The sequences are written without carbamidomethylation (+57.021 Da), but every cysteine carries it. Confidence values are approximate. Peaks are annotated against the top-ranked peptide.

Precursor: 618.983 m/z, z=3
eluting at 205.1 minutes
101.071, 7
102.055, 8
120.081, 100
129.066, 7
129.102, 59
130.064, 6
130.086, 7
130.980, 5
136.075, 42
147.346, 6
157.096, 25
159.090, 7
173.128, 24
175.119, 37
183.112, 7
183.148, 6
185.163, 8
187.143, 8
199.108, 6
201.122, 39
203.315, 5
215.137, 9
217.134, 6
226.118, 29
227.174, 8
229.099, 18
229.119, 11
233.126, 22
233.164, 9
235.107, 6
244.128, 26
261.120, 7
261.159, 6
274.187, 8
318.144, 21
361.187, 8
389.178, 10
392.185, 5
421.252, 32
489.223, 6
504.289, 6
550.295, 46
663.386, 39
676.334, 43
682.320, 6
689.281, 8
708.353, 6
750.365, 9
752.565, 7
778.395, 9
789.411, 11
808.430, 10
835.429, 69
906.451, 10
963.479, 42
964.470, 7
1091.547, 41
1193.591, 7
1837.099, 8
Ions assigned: 175.119 (y1) | 274.187 (y2) | 421.252 (y3) | 550.295 (y4) | 663.386 (y5) | 778.395 (y6) | 835.429 (y7) | 906.451 (y8) | 963.479 (y9) | 1091.547 (y11) | 676.334 (y13^2) | 157.096 (b2) | 244.128 (b3) | 504.289 (b5) | 226.118 (b3-H2O) | 129.102 (a2) | 101.071 (internal-GA-CO) | 129.066 (internal-GA) | 173.128 (internal-SL-CO) | 183.112 (internal-SL-H2O) | 201.122 (internal-SL) | 229.119 (internal-DL) | 233.126 (internal-PY-CO) | 233.164 (internal-LF-CO) | 261.120 (internal-PY) | 261.159 (internal-LF) | 318.144 (internal-PYG) | 389.178 (internal-PYGA) | 102.055 (imm. E) | 120.081 (imm. F) | 136.075 (imm. Y)
Proposed sequence: GVSLFPYGAGAGDLEFVR (confident, 99%)
Elemental formula: C86H127N21O25
Intensity explained: 80%
Bonds covered: 13 of 17
Order taken from the database: G1-V2, L4-F5, P6-Y7, G8-A9

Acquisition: The material is from Homo sapiens. Sample conditions: material: colorectal tissue, microdissected cells (FFPE); clinical group: cancer. Proteolysis was carried out with trypsin. The fragments were produced by HCD.